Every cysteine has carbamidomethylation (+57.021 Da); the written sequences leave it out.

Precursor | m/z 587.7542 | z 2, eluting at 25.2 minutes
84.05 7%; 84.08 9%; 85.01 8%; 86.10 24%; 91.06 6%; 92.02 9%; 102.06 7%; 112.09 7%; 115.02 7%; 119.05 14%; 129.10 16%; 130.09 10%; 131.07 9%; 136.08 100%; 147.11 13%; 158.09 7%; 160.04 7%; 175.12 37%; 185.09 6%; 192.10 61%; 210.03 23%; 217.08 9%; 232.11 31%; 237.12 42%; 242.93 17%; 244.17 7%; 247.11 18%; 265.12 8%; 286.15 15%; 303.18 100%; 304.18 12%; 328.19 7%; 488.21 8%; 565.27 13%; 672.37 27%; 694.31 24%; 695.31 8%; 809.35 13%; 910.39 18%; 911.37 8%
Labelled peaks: y1 (175.12), y2 (303.18), y4 (565.27), y5 (694.31), y6 (809.35), y7 (910.39), b2 (265.12), y1-NH3 (158.09), y2-NH3 (286.15), b2-H2O (247.11), a2 (237.12), internal-TD (217.08), immonium E-H2O (84.05), immonium E (102.06), immonium R-NH3 (112.09), immonium Y (136.08)
Candidates, best first:
- YTTDEFDQR [0.99]
Modifications: none | Calculated mass: 1173.4938 Da | Bonds covered: 6 of 8 | Protein match: Neurofibromin (Nf1, Q04690) | Species: Mus musculus | Order not fixed by the main ion series: Y1-T2, F6-D7

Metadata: Sample from Mus musculus. Proteolytic enzyme: trypsin. Acquired on LTQ Orbitrap Velos with HCD.